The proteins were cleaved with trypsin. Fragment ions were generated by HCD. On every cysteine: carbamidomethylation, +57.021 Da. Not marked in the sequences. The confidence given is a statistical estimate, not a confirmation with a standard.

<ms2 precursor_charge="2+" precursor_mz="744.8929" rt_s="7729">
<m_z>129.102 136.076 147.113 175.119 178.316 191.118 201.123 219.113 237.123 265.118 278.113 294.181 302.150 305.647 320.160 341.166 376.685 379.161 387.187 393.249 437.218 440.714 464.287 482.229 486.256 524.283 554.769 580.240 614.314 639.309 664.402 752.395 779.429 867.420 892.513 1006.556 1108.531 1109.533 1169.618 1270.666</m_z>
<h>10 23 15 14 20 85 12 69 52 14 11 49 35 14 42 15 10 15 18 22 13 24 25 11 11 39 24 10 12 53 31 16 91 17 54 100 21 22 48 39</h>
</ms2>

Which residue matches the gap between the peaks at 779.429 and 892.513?
Gap 113.084: leucine or isoleucine (L/I), residue mass 113.084.

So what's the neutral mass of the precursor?
That works out to 1487.771 Da: (m/z − 1.00728) × 2.

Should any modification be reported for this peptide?
No, none.

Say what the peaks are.
y9 1006.556; y7 779.429; a2 191.118; b2 219.113; y8 892.513; internal TY-CO 237.123; y2 294.181; y10 1169.618; b3 320.160; y11 1270.666; b3-H2O 302.150; y6 664.402; y4 464.287; immonium Y 136.076; y3 393.249; internal DSLA 387.187; internal TYN 379.161; y1 147.113; internal TY 265.118; internal SL 201.123; internal YN 278.113; y1-H2O 129.102; b5-NH3 580.240

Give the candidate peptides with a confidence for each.
AFTYNIDSLAVFK
Confidence in the match: high
Alternative assignments: none in contention
Likely co-fragmented peptide: MRGHQAAQLDPLGLWKRPAPADLSINHYGLTNADLDTTFR [z=6] - y1 175.119; b4 482.229; y4 524.283; y5 639.309; y6 752.395; y7 867.420; b10 1108.531